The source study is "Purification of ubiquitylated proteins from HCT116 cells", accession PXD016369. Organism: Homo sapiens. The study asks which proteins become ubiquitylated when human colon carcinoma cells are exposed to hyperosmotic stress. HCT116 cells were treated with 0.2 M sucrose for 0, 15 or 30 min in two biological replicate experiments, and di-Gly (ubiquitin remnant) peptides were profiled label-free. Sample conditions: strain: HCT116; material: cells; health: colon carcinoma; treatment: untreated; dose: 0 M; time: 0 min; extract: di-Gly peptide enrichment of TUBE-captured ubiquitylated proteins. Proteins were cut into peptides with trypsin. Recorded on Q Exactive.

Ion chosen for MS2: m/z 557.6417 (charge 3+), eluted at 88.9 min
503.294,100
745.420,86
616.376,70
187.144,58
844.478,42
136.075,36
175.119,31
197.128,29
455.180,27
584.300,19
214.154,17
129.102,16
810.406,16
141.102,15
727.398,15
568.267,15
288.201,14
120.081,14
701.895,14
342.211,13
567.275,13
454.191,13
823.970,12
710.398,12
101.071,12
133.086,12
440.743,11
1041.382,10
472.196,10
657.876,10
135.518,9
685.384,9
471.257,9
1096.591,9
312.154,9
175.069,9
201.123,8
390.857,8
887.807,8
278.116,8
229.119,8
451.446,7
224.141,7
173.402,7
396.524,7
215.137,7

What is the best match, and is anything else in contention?
QLDDLK[+114.0429]VELSQLR 99%

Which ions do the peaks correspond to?
175.119 y1; 288.201 y2; 503.294 y4; 616.376 y5; 745.420 y6; 844.478 y7; 657.876 y10 2+; 472.196 b4; 727.398 y6-H2O; 224.141 b2-H2O; 454.191 b4-H2O; 455.180 b4-NH3; 567.275 b5-H2O; 568.267 b5-NH3; 810.406 b6-NH3; 101.071 a1; 214.154 a2; 201.123 internal LS; 229.119 internal LD; 342.211 internal K[+114.0429]V; 471.257 internal DLK[+114.0429]

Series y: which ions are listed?
y1, y2, y4, y5, y6, y7 and y10.

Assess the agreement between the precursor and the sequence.
Compared with the calculated m/z (557.6406), the error amounts to +2.0 ppm.

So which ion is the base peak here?
The peak at m/z 503.294 is y4: the last 4 residues (SQLR), charge 1+.